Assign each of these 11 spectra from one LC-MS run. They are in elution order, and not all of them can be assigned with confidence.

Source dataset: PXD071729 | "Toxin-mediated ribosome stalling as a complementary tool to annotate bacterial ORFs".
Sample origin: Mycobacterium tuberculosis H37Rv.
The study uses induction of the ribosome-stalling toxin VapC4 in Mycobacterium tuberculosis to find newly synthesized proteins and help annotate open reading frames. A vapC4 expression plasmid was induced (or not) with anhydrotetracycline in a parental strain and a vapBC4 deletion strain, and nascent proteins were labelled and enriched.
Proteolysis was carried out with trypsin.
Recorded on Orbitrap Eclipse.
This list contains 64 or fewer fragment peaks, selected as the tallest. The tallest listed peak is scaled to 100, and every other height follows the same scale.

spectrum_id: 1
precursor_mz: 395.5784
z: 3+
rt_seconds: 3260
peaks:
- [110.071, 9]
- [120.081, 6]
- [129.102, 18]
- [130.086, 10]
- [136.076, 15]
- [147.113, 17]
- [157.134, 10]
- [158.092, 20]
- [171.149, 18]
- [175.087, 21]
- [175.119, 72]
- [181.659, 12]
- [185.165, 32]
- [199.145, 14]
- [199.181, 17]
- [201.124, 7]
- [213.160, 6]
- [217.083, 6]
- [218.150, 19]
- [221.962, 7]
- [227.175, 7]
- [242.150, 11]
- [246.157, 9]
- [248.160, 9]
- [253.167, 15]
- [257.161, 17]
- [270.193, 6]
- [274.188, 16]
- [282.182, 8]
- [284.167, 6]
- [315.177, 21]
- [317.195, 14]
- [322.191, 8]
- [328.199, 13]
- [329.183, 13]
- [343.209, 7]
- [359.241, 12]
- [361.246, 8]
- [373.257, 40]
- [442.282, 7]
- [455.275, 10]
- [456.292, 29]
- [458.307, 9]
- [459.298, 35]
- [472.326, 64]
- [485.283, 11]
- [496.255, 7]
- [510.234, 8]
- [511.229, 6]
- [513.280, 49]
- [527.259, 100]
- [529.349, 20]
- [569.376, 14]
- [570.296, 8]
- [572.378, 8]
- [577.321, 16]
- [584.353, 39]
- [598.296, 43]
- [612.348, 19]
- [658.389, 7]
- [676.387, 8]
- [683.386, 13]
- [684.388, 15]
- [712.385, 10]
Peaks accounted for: y1 +K 147.113, y2 +A 218.150, y4 +LQ 459.298, y5 +L 572.378, b2 +LR 270.193, b4 +EN 513.280, b5 +V 612.348, y1-H2O 129.102, y1-NH3 130.086, y2-NH3 201.124, y3-H2O 328.199, y3-NH3 329.183, b2-NH3 253.167, b4-NH3 496.255, a4 485.283, a5 584.353
Assignment: LRENVLLQAK isolated at M+1
ID confidence: very strong
Protein match: Conserved protein (Rv3705c, I6XI06); Organism: Mycobacterium tuberculosis

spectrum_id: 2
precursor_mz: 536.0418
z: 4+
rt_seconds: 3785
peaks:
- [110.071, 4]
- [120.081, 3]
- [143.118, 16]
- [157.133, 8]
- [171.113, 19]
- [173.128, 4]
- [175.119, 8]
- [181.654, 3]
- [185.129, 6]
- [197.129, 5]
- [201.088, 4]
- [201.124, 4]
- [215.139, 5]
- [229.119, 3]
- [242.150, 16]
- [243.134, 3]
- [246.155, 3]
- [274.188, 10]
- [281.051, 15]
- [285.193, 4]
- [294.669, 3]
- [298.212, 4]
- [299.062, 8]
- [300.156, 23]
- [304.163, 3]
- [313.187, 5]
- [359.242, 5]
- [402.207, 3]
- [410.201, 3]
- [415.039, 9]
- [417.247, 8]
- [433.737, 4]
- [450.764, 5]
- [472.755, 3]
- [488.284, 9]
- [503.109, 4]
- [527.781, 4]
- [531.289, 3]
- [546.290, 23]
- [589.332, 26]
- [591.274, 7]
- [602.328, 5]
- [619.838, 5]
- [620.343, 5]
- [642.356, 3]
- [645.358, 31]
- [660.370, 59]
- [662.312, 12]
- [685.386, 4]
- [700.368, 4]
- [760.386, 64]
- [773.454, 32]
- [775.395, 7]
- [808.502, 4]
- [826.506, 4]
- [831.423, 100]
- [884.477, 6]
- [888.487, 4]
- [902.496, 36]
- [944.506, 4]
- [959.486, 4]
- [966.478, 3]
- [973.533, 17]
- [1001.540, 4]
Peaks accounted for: y1 +R 175.119, y2 +V 274.188, y5 +RPD 642.356, y11 2+ 619.838, b5 2+ 294.669, b8 2+ +SAG 402.207, b9 +V 902.496, y12-H2O 2+ 660.370, b9-H2O 884.477, precursor-H2O 4+ 531.289, imm. H 110.071, imm. F 120.081, y11 2+ M+1 620.343
Assignment: HVLTHSAGVPFPTGPRPDVR isolated at M+1
ID confidence: very weak

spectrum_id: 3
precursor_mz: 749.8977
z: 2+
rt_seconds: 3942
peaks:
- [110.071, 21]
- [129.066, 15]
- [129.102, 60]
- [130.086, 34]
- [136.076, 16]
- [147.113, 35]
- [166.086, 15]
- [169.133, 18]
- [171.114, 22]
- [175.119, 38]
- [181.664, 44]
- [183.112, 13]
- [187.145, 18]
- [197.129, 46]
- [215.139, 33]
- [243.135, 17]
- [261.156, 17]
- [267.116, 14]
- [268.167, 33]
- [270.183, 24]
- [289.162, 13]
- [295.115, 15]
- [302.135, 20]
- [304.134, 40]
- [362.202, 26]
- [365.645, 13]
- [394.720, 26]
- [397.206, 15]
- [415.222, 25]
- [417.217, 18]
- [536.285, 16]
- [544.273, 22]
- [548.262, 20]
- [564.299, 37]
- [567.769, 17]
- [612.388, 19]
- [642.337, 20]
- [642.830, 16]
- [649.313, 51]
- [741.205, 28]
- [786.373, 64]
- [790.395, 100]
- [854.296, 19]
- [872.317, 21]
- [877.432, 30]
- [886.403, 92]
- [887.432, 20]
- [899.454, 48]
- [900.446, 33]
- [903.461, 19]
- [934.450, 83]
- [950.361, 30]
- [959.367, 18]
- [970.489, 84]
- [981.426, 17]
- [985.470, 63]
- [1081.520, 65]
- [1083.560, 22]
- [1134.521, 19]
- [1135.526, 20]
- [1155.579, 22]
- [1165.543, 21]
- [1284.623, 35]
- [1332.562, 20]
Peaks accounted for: y1 +R 175.119, y2 +N 289.162, y5 +GMA 548.262, y6 +T 649.313, y7 +H 786.373, y8 +L 899.454, y9 +A 970.489, y10 +I 1083.560, y12 2+ +AE 642.337, b2 +LT 215.139, b4 +AE 415.222, b2-H2O 197.129, b3-H2O 268.167, b4-H2O 397.206, a2 187.145, int(TAE) 302.135, imm. H 110.071
Assignment: LTAEIALHTGMANR isolated at M+1
ID confidence: very strong
Protein match: Probable enoyl-CoA hydratase EchA6 (echA6, P9WNP1); Organism: Mycobacterium tuberculosis

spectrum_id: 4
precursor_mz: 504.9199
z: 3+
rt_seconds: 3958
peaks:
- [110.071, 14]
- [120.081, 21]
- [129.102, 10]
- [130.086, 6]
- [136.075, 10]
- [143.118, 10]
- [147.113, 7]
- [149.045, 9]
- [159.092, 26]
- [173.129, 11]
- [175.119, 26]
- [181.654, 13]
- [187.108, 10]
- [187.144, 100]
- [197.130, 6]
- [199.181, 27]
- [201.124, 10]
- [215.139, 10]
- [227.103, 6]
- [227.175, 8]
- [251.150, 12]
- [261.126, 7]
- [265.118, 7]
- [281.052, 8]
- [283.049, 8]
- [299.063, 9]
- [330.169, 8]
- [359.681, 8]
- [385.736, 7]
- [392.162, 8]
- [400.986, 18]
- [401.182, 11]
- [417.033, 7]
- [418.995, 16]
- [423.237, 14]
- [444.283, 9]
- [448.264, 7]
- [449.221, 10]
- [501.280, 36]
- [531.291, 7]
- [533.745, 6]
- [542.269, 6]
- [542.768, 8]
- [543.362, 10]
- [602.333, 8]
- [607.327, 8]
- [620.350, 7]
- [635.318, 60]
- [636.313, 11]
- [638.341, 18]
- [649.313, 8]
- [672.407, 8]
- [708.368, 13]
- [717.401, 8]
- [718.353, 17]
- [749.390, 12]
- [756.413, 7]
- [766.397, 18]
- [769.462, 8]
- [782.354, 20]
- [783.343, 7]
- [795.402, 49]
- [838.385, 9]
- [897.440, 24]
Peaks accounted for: y1 +R 175.119, y4 +PTQ 501.280, y5 +H 638.341, y6 +Q 766.397, y7 +M 897.440, y7 2+ 449.221, y8 2+ +W 542.269, y10 2+ +DV 649.313, b2 +TI 215.139, b3 +D 330.169, y8-NH3 2+ 533.745, b2-H2O 197.130, a2 187.144, int(DVW) 401.182, imm. H 110.071, imm. W 159.092, y8 2+ M+1 542.768
Assignment: TIDVWMQHPTQR isolated at M+1
ID confidence: very strong
Protein match: Conserved protein (Rv3510c, I6Y3Q7); Organism: Mycobacterium tuberculosis

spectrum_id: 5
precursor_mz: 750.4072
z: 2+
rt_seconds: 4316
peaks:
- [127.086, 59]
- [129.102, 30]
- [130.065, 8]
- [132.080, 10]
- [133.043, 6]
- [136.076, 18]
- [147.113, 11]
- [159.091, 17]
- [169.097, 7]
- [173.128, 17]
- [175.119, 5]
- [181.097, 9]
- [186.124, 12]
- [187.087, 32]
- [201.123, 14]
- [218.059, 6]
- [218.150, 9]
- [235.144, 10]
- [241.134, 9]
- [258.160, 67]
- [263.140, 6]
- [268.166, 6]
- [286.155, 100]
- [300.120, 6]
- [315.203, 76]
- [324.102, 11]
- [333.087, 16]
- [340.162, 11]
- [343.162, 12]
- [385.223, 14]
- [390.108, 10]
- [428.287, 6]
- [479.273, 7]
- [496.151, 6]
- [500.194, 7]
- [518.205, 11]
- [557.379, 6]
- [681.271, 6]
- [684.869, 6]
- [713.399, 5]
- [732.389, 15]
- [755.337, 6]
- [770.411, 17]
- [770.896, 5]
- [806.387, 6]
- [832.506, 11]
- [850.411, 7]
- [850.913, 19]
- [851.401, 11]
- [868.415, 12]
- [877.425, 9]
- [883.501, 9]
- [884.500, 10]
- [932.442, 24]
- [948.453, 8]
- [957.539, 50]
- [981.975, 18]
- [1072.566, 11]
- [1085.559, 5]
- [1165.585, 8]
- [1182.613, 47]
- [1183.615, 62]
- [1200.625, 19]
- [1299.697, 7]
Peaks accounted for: y1 +R 175.119, y5 557.379, y9 957.539, y9 2+ 479.273, y10 +D 1072.566, y12 +GA 1200.625, y13 +V 1299.697, b2 +TV 201.123, y12-H2O 1182.613, a2 173.128, int(VGAD) 343.162, y12-H2O M+1 1183.615
Assignment: TVVGADPTSDIAVVR
ID confidence: strong
Protein match: Serine protease PepD (pepD, O53896); Organism: Mycobacterium tuberculosis

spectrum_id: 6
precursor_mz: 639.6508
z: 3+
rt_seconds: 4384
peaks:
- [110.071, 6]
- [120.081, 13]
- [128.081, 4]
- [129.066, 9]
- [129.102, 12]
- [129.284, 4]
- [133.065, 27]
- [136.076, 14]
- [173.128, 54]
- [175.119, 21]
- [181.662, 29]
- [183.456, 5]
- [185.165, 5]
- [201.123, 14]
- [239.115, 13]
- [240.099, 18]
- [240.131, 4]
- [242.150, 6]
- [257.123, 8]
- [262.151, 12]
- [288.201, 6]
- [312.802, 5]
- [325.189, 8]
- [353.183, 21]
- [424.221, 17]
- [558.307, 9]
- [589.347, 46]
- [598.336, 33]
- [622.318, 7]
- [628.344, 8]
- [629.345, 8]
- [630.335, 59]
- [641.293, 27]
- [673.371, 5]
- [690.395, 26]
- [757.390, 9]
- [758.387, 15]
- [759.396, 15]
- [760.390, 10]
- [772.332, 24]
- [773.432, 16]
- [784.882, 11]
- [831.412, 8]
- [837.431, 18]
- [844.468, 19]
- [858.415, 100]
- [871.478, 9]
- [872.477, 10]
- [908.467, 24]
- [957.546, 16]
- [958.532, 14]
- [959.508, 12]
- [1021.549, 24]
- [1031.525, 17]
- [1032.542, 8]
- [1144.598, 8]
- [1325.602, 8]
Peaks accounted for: y1 +R 175.119, y2 +S 262.151, y5 +SYE 641.293, y6 +M 772.332, y13 1325.602, y15 2+ +SR 784.882, y16 2+ +F 858.415, b2 +TV 201.123, b11 1031.525, b12 +L 1144.598, a2 173.128, int(GAL) 242.150, imm. F 120.081, imm. Y 136.076
Assignment: TVFSRPGSAGALMSYESR isolated at M+1
ID confidence: strong
Protein match: Probable aldehyde dehydrogenase (Rv0458, P9WNY1); Organism: Mycobacterium tuberculosis

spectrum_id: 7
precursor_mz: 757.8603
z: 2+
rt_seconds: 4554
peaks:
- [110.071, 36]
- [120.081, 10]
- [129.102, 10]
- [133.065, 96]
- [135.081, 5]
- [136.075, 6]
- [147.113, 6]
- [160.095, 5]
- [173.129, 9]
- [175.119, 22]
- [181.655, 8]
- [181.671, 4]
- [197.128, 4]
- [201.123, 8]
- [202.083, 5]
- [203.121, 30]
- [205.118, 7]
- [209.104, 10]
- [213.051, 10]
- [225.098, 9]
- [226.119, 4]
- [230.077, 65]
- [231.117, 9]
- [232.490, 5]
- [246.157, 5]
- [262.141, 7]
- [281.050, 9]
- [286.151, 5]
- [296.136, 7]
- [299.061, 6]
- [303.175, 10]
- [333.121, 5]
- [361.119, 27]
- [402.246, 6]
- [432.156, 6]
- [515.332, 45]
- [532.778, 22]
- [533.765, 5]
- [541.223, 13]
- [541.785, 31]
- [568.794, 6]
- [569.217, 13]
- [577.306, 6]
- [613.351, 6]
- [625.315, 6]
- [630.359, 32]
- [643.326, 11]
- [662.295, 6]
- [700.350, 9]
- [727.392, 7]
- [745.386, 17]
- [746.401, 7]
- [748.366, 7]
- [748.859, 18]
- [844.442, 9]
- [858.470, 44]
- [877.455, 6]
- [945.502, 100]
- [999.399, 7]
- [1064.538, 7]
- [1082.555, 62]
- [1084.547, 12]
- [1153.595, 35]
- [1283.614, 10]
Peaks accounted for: y1 +R 175.119, y2 +Q 303.175, y3 +V 402.246, y4 +L 515.332, y5 +D 630.359, y6 +D 745.386, y7 +L 858.470, y8 +S 945.502, y9 +H 1082.555, y9 2+ 541.785, y10 +A 1153.595, y10 2+ 577.306, b2 +DN 230.077, b3 +M 361.119, b4 +A 432.156, b5 +H 569.217, y2-NH3 286.151, y9-H2O 2+ 532.778, y10-NH3 2+ 568.794, b2-NH3 213.051, a2 202.083, a3 333.121, a5 541.223, int(SL-CO) 173.129, int(SL) 201.123, int(AH) 209.104, int(HS) 225.098, int(AHS) 296.136, imm. H 110.071
Assignment: DNMAHSLDDLVQR isolated at M+1
ID confidence: very strong
Protein match: Protein translocase subunit SecA 1 (secA1, P9WGP5); Organism: Mycobacterium tuberculosis

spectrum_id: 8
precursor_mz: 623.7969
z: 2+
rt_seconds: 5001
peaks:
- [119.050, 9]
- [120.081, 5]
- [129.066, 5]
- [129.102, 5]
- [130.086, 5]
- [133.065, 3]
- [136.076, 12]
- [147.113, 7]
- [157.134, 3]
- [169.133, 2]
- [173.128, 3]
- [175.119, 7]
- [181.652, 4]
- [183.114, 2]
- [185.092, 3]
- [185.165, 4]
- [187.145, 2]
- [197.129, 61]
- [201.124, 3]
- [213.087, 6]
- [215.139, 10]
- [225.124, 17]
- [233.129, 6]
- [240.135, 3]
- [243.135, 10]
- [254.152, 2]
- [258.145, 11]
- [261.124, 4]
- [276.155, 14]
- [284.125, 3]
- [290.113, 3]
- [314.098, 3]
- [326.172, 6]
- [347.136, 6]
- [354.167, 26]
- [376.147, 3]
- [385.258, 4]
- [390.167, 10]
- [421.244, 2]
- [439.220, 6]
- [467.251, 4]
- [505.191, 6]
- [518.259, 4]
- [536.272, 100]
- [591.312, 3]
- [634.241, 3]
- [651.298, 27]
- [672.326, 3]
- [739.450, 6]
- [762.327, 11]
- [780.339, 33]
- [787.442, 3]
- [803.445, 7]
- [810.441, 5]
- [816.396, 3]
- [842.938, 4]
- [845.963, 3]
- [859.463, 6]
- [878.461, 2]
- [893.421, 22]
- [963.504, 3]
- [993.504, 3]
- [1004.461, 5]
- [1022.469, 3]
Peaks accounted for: y1 +K 147.113, y2 +E 276.155, y3 +Y 439.220, y4 +P 536.272, y5 +D 651.298, y6 +E 780.339, y7 +L 893.421, y8 +E[Dehydrated] 1004.461, b2 +EI 243.135, b3 +E[Dehydrated] 354.167, b4 +L 467.251, y1-H2O 129.102, y1-NH3 130.086, y2-H2O 258.145, y4-H2O 518.259, y6-H2O 762.327, b2-H2O 225.124, a2 215.139, a3 326.172, int(DP-CO) 185.092, int(DP) 213.087, int(PY-CO) 233.129, int(PY) 261.124, int(PYE) 390.167, int(EDPY) 505.191, imm. Y 136.076
Assignment: EIE[Dehydrated]LEDPYEK
ID confidence: moderate
Other candidates: E[Dehydrated]IELEDPYEK (very weak)
Same sequence; the site is what is uncertain.
Protein match: Chaperonin GroEL 2 (groEL2, P9WPE7); Organism: Mycobacterium tuberculosis

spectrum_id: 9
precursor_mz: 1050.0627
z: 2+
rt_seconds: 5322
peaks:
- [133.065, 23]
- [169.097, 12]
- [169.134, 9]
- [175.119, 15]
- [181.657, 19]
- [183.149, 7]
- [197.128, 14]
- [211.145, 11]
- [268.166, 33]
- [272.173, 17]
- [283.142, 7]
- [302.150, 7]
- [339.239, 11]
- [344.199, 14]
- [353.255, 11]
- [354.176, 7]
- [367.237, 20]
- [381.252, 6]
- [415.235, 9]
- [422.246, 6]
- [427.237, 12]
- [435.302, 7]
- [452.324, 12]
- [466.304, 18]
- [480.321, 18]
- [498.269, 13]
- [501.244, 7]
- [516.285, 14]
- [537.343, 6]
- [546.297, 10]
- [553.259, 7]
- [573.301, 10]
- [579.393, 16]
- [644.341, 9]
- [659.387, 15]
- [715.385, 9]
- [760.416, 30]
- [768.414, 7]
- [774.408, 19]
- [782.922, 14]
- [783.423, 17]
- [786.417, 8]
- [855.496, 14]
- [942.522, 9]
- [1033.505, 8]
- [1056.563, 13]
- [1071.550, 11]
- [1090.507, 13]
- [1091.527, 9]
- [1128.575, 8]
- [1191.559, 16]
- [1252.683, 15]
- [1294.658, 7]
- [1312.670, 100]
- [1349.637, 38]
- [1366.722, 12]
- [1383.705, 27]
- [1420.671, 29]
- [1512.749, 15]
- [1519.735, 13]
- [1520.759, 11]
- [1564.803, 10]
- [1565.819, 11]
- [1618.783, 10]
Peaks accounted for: y1 +R 175.119, y5 546.297, y6 +I 659.387, y7 +D 774.408, y10 +SGD 1033.505, y11 +G 1090.507, y12 +T 1191.559, y14 +GT 1349.637, y15 +A 1420.671, y16 +V 1519.735, y17 +V 1618.783, b3 +IGP 268.166, b4 +L 381.252, b5 +V 480.321, b6 +V 579.393, a4 353.255, a5 452.324, int(GPLV) 367.237
Assignment: IGPLVVVAGTTGSGDDIAAQTR isolated at M+1
ID confidence: very strong
Protein match: Conserved protein (Rv2704, I6YA21); Organism: Mycobacterium tuberculosis

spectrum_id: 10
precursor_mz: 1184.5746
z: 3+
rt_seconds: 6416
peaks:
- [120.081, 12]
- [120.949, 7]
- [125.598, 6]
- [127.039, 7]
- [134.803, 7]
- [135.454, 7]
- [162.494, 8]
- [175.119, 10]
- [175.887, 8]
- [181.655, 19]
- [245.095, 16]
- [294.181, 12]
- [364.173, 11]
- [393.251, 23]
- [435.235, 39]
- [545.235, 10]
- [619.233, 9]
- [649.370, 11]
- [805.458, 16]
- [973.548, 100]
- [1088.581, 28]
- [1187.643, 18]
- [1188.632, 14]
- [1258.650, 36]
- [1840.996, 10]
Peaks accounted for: y1 +R 175.119, y3 +PY 435.235, y5 +TL 649.370, y7 +GV 805.458, y9 +PA 973.548, y10 +D 1088.581, y11 +V 1187.643, b6-H2O 619.233, int(PM[Oxidation]) 245.095, int(PPV) 294.181, int(PPVV) 393.251, imm. F 120.081
Assignment: GFDDTTPPVVFAQSGWNPM[Oxidation]TQAVDPAGVTLPYR isolated at M+1
ID confidence: weak
Other candidates: GFDDTTPPVVFAQSGW[Oxidation]NPMTQAVDPAGVTLPYR isolated at M+1 (very weak)
Same sequence; the site is what is uncertain.

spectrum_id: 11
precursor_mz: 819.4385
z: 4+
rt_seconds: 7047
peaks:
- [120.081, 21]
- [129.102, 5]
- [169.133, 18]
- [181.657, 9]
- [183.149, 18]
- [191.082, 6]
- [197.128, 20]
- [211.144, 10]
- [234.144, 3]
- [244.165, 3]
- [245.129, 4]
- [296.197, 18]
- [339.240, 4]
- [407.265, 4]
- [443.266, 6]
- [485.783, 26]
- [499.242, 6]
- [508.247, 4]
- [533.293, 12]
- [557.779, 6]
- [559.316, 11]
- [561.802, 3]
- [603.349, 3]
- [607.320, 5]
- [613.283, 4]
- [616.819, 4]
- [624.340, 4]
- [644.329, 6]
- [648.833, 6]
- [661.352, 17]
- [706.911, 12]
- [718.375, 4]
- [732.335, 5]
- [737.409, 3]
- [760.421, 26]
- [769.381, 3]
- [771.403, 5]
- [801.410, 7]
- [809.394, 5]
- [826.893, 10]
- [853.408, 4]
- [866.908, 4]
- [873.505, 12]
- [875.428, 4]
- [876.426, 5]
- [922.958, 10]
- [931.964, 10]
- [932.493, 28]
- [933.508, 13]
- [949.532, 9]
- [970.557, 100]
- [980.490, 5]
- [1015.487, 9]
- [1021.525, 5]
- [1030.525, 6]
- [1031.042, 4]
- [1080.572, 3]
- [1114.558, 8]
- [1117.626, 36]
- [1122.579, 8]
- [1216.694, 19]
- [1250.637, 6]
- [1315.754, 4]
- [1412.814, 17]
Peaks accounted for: y2 +SK 234.144, y5 +GEL 533.293, y6 +Q 661.352, y7 +V 760.421, y8 +I 873.505, y9 +P 970.557, y9 2+ 485.783, y10 +F 1117.626, y10 2+ 559.316, y11 +V 1216.694, y12 +V 1315.754, y13 +P 1412.814, y13 2+ 706.911, b3 +KPI 339.240, b5 +TY 603.349, b6 +D 718.375, b9 +TLW[Trp->Kynurenin] 1122.579, b9 2+ 561.802, b10 +Q 1250.637, b13 2+ +ADT 769.381, b14 2+ +D 826.893, b15 2+ +P 875.428, b16 2+ +L 931.964, b17 2+ +P 980.490, y1-H2O 129.102, y6-NH3 644.329, b7-H2O 801.410, b10-H2O 2+ 616.819, b15-NH3 2+ 866.908, b16-H2O 2+ 922.958, int(PV-CO) 169.133, int(PI-CO) 183.149, int(PV) 197.128, int(PI) 211.144, int(FP) 245.129, int(PVV) 296.197, int(PLPV) 407.265, int(PVVF) 443.266, imm. F 120.081
Assignment: KPITYDTLW[Trp->Kynurenin]QADTDPLPVVFPIVQGELSK
ID confidence: strong
Protein match: Immunogenic protein MPT64 (mpt64, P9WIN9); Organism: Mycobacterium tuberculosis